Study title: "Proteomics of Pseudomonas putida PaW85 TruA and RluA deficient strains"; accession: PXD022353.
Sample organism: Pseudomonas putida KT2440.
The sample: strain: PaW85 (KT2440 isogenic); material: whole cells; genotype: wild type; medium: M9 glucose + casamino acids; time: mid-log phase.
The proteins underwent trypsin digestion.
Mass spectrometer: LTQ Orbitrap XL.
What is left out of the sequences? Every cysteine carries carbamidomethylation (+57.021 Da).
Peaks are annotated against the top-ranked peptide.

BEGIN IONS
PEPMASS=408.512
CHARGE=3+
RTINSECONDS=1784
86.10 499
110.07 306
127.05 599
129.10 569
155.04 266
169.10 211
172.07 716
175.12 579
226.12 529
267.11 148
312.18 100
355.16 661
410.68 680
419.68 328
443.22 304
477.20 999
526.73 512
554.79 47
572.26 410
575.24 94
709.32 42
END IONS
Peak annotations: 110.07 Imm-H; 155.04 b2-NH3+; 172.07 b2+; 175.12 y1+; 267.11 internal-EH; 312.18 y2+; 355.16 y5++; 410.68 y6-H2O++; 419.68 y6++; 443.22 y3+; 477.20 y7++; 526.73 y8++; 572.26 y4+; 575.24 y9-NH3++; 709.32 y5+
First choice: GNVDEHEMHR, probability 99%
Chemical formula: C48H74N18O18S
Share of listed intensity explained: 71%
Bond coverage: 8 of 9
Protein: Phosphoribosylformylglycinamidine cyclo-ligase (purM, Q88MA9)
Position in protein: 288-297
Measured neutral mass: 1222.514 Da
Order taken from the database: G1-N2